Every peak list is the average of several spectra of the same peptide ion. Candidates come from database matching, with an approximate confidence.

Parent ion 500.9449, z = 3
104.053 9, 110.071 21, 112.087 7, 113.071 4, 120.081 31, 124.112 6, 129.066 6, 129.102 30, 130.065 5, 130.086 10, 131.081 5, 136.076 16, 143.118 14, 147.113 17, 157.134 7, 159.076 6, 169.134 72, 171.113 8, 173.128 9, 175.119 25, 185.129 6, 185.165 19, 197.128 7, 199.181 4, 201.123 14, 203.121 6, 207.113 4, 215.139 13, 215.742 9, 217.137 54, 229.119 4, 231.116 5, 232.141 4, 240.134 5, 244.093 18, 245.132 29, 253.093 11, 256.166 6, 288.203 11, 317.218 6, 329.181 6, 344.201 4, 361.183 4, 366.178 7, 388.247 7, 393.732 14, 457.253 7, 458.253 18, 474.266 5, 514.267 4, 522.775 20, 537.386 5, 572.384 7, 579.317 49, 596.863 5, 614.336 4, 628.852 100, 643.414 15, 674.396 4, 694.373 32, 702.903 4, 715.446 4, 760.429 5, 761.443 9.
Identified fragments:
y11²⁺: 628.852
a2: 217.137
y10²⁺: 579.317
y12²⁺: 694.373
b2: 245.132
y1: 175.119
y9²⁺: 522.775
y8²⁺: 458.253
y7²⁺: 393.732
immonium M: 104.053
immonium R-NH3: 112.087
int. MV-CO: 203.121
int. MV: 231.116
y9-NH3²⁺: 514.267
b3: 344.201
Possible identities: {"LMVLEEGVIEGRR": "99%"}
Modified residues: none
Chemical formula: C64H113N19O20S
Monoisotopic mass: 1499.8130 Da
Intensity explained: 42%
Cleavages seen: 7 of 12
From protein: Magnesium-transporting ATPase, P-type 1 (mgtA, P0ABB8)
Location: 678-690
Protein's organism: Escherichia coli
Stretches of unproven order: G7-R12

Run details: The material is from Escherichia coli. For these spectra the fragmentation method was HCD.